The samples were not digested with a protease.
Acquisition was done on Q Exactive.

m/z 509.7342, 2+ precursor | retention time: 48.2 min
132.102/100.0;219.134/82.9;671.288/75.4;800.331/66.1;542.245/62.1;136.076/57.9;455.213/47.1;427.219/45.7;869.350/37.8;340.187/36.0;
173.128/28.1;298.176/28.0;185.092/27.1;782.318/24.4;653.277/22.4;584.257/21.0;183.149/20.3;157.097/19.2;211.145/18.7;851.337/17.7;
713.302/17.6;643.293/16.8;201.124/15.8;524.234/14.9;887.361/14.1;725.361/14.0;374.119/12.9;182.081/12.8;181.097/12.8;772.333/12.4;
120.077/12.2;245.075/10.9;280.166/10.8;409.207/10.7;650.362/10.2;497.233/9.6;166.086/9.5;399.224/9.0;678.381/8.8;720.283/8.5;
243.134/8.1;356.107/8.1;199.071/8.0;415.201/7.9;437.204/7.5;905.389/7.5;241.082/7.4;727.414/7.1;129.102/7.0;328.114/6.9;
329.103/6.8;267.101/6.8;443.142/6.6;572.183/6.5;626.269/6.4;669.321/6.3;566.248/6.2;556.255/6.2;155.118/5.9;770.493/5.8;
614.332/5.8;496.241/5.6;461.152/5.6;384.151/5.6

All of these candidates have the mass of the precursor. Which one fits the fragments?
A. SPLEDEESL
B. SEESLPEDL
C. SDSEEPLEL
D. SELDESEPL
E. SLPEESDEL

Candidate A: SPLEDEESL.

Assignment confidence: 0.99
Explained peaks: 132.102 = y1 +L, 219.134 = y2 +S, 185.092 = b2 +SP, 298.176 = b3 +L, 427.219 = b4 +E, 542.245 = b5 +D, 671.288 = b6 +E, 800.331 = b7 +E, 887.361 = b8 +S, 201.124 = y2-H2O, 280.166 = b3-H2O, 409.207 = b4-H2O, 524.234 = b5-H2O, 653.277 = b6-H2O, 782.318 = b7-H2O, 869.350 = b8-H2O, 157.097 = a2, 399.224 = a4, 643.293 = a6, 772.333 = a7, 183.149 = PL-CO internal, 211.145 = PL internal, 243.134 = LE internal, 245.075 = ED internal, 340.187 = PLE internal, 356.107 = EDE-H2O internal, 374.119 = EDE internal, 455.213 = PLED internal, 461.152 = DEES internal, 584.257 = PLEDE internal, 713.302 = PLEDEE internal